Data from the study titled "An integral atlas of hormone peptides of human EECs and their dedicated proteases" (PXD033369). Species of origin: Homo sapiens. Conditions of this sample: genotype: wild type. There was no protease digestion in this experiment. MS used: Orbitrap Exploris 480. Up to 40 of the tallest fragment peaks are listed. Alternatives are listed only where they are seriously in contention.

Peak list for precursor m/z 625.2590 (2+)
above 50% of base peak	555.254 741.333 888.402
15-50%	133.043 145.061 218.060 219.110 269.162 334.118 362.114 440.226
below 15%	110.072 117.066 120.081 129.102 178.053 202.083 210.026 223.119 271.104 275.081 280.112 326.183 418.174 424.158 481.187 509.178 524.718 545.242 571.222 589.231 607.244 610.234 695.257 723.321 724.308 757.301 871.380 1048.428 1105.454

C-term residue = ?
Leucine or isoleucine (L/I)

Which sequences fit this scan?
SGGC[+57.0215]FWDNGHL
Estimated probability: 0.99
Also possible: none

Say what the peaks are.
y2	269.162
y3	326.183
y4	440.226
y5	555.254
y6	741.333
y7	888.402
y8	1048.428
y8²⁺	524.718
y9	1105.454
b2	145.061
b3	202.083
b4	362.114
b5	509.178
b6	695.257
y6-H2O	723.321
y6-NH3	724.308
y7-NH3	871.380
a2	117.066
a4	334.118
a5	481.187
int GC[+57.0215]	218.060
int GGC[+57.0215]	275.081
int DNGH	424.158
imm. H	110.072
imm. F	120.081
imm. C(cam)	133.043

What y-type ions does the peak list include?
y2, y3, y4, y5, y6, y7, y8 and y9.

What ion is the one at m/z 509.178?
m/z 509.178 is labelled b5, which refers to the first 5 residues (SGGCF), charge 1+.

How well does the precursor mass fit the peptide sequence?
+4.2 ppm, based on a calculated m/z of 625.2564.